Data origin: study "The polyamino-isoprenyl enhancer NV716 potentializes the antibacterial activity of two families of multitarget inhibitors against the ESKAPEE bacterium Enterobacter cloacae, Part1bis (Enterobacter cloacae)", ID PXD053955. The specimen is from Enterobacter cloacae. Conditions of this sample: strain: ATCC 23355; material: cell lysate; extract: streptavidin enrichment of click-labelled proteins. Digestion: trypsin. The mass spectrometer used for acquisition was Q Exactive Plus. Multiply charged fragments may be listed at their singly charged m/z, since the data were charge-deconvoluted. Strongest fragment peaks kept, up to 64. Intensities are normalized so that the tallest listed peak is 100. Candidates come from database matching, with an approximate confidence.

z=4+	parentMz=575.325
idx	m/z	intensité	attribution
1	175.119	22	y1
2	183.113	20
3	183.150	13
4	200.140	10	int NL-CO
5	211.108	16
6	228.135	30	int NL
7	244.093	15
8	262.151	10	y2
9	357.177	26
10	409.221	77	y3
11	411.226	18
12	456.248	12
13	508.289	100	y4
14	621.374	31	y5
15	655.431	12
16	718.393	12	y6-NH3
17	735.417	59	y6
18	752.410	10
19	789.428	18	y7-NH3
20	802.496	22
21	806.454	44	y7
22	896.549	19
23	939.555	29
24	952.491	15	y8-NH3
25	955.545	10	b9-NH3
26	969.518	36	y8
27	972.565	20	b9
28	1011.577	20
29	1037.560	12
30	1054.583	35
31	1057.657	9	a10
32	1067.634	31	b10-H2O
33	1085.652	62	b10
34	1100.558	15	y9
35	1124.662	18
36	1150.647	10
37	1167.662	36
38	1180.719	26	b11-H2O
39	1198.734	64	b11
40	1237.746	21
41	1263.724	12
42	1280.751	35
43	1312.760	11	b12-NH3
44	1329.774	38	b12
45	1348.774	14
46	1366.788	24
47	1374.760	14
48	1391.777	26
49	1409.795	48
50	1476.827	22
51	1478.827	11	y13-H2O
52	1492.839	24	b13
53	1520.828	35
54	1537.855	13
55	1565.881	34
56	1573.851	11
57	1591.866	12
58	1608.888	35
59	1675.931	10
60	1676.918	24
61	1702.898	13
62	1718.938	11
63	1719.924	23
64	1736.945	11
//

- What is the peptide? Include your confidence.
  1) QKHPTIPIGLLMYANLVFSR 99%

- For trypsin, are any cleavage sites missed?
  Count: 1. Location: after K2.